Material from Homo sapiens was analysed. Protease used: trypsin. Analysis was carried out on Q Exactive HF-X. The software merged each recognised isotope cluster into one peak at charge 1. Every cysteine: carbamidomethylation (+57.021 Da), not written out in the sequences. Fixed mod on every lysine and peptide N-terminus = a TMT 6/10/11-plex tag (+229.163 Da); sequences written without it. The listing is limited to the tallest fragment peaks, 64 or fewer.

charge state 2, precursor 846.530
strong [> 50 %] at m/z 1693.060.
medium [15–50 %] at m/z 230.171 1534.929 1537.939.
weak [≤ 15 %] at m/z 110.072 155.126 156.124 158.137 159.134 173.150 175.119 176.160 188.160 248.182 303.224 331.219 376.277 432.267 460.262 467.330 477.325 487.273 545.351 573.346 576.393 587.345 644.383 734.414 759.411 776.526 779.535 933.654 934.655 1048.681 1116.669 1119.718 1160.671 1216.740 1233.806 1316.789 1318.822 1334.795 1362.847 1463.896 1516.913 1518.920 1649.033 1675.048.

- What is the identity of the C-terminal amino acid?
  Lysine, i.e. K.

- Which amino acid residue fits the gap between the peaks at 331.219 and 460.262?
  The gap amounts to 129.043; the matching residue is glutamate (E) at residue mass 129.043.

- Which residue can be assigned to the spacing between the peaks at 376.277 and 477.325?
  They sit 101.048 apart, and that matches threonine (T) (residue mass 101.048).

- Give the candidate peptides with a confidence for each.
  TELADKVTK (almost certain, 99%)

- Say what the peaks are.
  cleaved tag 230.171, a1 303.224, b1 331.219, y1 376.277, a2 432.267, b2 460.262, y4^2 467.330, y2 477.325, a3 545.351, b3 573.346, y3 576.393, b4 644.383, b5 759.411, y4 933.654, y5 1048.681, b6 1116.669, y6 1119.718, b8 1316.789

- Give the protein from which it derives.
  Myosin-9 (MYH9, P35579), residues 1269 to 1277.

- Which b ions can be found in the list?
  b1, b2, b3, b4, b5, b6 and b8.